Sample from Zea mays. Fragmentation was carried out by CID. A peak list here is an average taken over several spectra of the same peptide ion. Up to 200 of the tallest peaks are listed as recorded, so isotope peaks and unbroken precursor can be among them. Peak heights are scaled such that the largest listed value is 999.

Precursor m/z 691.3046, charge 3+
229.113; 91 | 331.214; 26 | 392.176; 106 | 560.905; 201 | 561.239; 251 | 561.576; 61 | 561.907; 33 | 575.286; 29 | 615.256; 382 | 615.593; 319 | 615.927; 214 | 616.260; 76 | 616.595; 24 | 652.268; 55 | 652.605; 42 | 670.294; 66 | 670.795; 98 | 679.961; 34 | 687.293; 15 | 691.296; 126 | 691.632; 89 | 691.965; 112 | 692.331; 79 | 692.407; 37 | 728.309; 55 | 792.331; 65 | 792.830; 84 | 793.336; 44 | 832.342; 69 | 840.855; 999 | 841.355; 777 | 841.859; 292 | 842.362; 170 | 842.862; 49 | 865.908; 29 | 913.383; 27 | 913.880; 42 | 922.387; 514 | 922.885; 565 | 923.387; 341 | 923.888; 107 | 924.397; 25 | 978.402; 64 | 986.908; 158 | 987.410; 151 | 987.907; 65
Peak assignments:
ion	m/z
y13++	840.855
y13++ M+1	841.355
y14++ M+1	922.885
y14++	922.387
y14+++	615.256
y14++ M+2	923.387
y14+++ M+1	615.593
y13++ M+2	841.859
y13+++ M+1	561.239
y14+++ M+2	615.927
y13+++	560.905
y13++ M+3	842.362
y15++	986.908
y15++ M+1	987.410
precursor+++	691.296
precursor+++ M+2	691.965
y14++ M+3	923.888
b3+	392.176
y10++ M+1	670.795
b2+	229.113
precursor+++ M+1	691.632
y12++ M+1	792.830
y14+++ M+3	616.260
y13-NH3++	832.342
y10++	670.294
y12++	792.331
y15++ M+2	987.907
y15-NH3++	978.402
y13+++ M+2	561.576
y12++ M+2	793.336
y14-NH3++	913.880
y13+++ M+3	561.907
y4+	575.286
y14-H2O++	913.383
y2+	331.214
y5-NH3+	687.293
First choice: VEYPEDYHTFSEEDRR (confidence 90%)
Mods: none
Formula: C90H126N24O33
Calculated mass: 2070.8919 Da
Cleavages seen: 7 of 15